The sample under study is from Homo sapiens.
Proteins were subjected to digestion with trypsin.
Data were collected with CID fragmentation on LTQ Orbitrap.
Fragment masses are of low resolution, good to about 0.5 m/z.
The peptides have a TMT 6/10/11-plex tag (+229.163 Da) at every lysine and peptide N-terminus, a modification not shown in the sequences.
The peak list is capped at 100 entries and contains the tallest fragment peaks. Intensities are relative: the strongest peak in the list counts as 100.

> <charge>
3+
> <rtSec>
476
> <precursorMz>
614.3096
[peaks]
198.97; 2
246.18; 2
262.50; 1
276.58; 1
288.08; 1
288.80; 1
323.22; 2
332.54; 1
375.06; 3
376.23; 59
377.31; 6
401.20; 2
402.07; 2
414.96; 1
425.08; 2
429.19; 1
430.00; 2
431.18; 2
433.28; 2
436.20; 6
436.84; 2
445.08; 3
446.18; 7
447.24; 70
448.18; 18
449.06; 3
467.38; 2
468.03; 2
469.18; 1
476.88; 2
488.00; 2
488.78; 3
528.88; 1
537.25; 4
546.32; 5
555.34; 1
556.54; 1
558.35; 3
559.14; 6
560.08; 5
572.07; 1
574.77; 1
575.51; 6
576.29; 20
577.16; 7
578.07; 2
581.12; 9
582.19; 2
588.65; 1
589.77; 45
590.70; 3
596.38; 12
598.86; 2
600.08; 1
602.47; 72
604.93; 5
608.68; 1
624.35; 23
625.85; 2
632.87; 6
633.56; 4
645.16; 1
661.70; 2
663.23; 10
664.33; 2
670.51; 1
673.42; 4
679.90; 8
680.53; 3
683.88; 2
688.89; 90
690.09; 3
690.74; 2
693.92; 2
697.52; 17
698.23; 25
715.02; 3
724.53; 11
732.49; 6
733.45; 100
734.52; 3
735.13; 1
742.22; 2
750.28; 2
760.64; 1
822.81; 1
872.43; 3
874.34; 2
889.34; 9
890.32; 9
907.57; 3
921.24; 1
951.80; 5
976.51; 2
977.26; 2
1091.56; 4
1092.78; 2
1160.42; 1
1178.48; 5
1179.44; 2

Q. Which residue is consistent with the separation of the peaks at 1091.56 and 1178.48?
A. The step is 86.92; serine (S) has residue mass 87.03 and matches it.

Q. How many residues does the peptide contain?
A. Number of residues: 13.

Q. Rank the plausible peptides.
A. SIENSESDSSEAK
Estimated probability: 99%

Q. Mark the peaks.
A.
- 376.23: y1+
- 377.31: y1+ iso1
- 436.20: b6-H2O++
- 447.24: y2+
- 448.18: y2+ iso1
- 476.88: y7++
- 488.78: b7++
- 546.32: b8++
- 558.35: y3-H2O+
- 576.29: y3+
- 577.16: y3+ iso1
- 581.12: b9-H2O++ or b9-NH3++
- 589.77: b9++
- 624.35: b10-H2O++
- 663.23: y4+
- 664.33: y4+ iso1
- 673.42: b4+
- 688.89: b11-H2O++
- 698.23: b11++
- 724.53: b12-H2O++
- 733.45: b12++
- 750.28: y5+
- 889.34: b6+
- 1091.56: b8+
- 1178.48: b9+
- 1179.44: b9+ iso1

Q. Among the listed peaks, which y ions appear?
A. y1, y2, y3, y4, y5 and y7.

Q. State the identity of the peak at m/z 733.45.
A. The signal at m/z 733.45 is annotated b12++: the first 12 residues (SIENSESDSSEA), charge 2+.